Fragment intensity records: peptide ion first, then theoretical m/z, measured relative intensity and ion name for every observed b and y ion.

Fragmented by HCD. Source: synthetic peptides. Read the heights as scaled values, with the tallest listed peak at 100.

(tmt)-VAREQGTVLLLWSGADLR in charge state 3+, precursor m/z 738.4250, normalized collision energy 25
175.119 4 y(1)
288.203 68 y(2)
343.213 1 b(4)^2
402.704 2 y(7)^2
459.246 1 y(8)^2
486.277 2 b(7)^2
531.289 6 y(5)
535.811 6 b(8)^2
592.353 14 b(9)^2
618.321 11 y(6)
648.896 29 b(10)^2
705.438 36 b(11)^2
798.477 12 b(12)^2
804.400 19 y(7)
841.993 8 b(13)^2
870.500 2 b(6)
906.022 2 b(15)^2
917.484 11 y(8)
943.018 2 y(17)^2
963.536 100 b(16)^2
1020.078 4 b(17)^2
1030.568 8 y(9)
1143.652 4 y(10)
1183.700 2 b(9)
1296.784 2 b(10)
1409.868 3 b(11)

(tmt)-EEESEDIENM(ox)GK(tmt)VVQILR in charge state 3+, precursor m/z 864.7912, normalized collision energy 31
175.119 67 y(1)
359.213 17 b(1)
488.255 17 b(2)
571.385 17 y(8)^2
617.298 17 b(3)
701.924 33 y(10)^2
822.987 67 y(12)^2
948.400 100 b(6)
1096.543 17 b(15)^2
1190.526 33 b(8)
1209.627 33 b(17)^2

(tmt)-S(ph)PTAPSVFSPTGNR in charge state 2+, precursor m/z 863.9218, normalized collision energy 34
175.119 39 y(1)
289.162 2 y(2)
346.183 6 y(3)
397.169 100 b(1)
531.272 3 y(10)^2
544.284 17 y(5)
631.316 11 y(6)
665.841 2 y(13)^2
666.306 8 b(4)
778.384 14 y(7)
877.453 5 y(8)
949.459 2 b(7)
964.485 5 y(9)
1061.537 58 y(10)
1132.575 14 y(11)
1233.622 7 y(12)
1330.675 78 y(13)
1438.682 2 b(12)

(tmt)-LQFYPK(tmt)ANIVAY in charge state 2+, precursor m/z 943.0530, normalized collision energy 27
343.254 12 b(1)
471.313 11 b(2)
618.381 16 b(3)
653.900 6 b(7)^2
710.921 23 b(8)^2
767.463 54 b(9)^2
781.445 20 b(4)
816.997 100 b(10)^2
852.516 72 b(11)^2
1007.609 1 y(7)
1104.661 19 y(8)
1267.725 5 y(9)
1306.792 1 b(7)
1414.793 5 y(10)
1542.852 5 y(11)

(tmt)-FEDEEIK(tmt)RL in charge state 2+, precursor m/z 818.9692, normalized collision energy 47
288.203 20 y(2)
377.239 50 b(1)
506.281 39 b(2)
621.308 100 b(3)
645.461 27 y(3)
675.371 4 b(7)^2
750.351 38 b(4)
758.545 16 y(4)
879.393 59 b(5)
887.588 9 y(5)
992.477 14 b(6)
1016.630 21 y(6)
1131.657 4 y(7)
1260.700 4 y(8)

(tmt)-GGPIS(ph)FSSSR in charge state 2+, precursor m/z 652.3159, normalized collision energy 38
175.119 100 y(1)
262.151 24 y(2)
287.192 32 b(1)
344.213 70 b(2)
349.183 17 y(3)
436.215 16 y(4)
441.266 9 b(3)
554.350 39 b(4)
583.283 46 y(5)

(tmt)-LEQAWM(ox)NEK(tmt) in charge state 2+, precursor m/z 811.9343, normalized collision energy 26
343.254 50 b(1)
376.276 75 y(1)
472.297 100 b(2)
600.355 75 b(3)
619.361 50 y(3)
671.393 75 b(4)
766.397 25 y(4)
857.472 50 b(5)
952.476 25 y(5)
1023.513 25 y(6)
1151.572 25 y(7)
1280.614 25 y(8)